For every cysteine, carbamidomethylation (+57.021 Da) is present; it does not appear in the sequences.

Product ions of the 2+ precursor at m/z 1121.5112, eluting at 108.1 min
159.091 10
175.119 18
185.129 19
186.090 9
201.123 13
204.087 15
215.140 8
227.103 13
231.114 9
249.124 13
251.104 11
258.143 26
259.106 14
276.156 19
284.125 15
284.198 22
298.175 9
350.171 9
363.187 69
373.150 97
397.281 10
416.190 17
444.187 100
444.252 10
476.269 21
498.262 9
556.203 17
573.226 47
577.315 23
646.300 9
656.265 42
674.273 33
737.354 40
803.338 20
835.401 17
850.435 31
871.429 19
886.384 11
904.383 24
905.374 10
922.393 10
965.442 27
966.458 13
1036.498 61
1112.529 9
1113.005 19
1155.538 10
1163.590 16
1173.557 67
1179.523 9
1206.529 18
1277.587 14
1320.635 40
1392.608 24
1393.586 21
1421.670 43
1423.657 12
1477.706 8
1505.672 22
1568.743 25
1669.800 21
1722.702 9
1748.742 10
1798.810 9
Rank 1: E(-h2o)FNAETFTFHADICTLSEK (confidence 0.50) or EFNAE(-h2o)TFTFHADICTLSEK (confidence 0.35)
The site of the modification is ambiguous.
Precursor neutral mass: 2241.008 Da
Ions assigned, taking the likeliest candidate:
| m/z | ion |
|---|---|
| 276.156 | y2 |
| 363.187 | y3 |
| 476.269 | y4 |
| 577.315 | y5 |
| 737.354 | y6 |
| 850.435 | y7 |
| 965.442 | y8 |
| 1036.498 | y9 |
| 1173.557 | y10 |
| 1320.635 | y11 |
| 1421.670 | y12 |
| 1568.743 | y13 |
| 1669.800 | y14 |
| 835.401 | y14(2+) |
| 1798.810 | y15 |
| 259.106 | b2 |
| 373.150 | b3 |
| 444.187 | b4 |
| 573.226 | b5 |
| 674.273 | b6 |
| 922.393 | b8 |
| 1206.529 | b10 |
| 1392.608 | b12 |
| 1505.672 | b13 |
| 258.143 | y2-H2O |
| 1155.538 | y10-H2O |
| 556.203 | b5-NH3 |
| 656.265 | b6-H2O |
| 803.338 | b7-H2O |
| 904.383 | b8-H2O |
| 905.374 | b8-NH3 |
| 1748.742 | b15-H2O |
| 231.114 | a2 |
| 416.190 | a4 |
| 1113.005 | prec-NH3(2+) |
| 201.123 | int. LS |
| 215.140 | int. TL |
| 249.124 | int. TF |
| 350.171 | int. TFT |

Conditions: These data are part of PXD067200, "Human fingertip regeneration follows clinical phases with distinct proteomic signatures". Sample: Homo sapiens. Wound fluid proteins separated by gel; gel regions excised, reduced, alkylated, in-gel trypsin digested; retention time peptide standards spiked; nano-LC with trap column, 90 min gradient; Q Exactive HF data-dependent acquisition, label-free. The sample: material: wound fluid; clinical group: fingertip amputation wound; treatment: silicone finger cap. Proteolysis: trypsin. The data come from Q Exactive HF.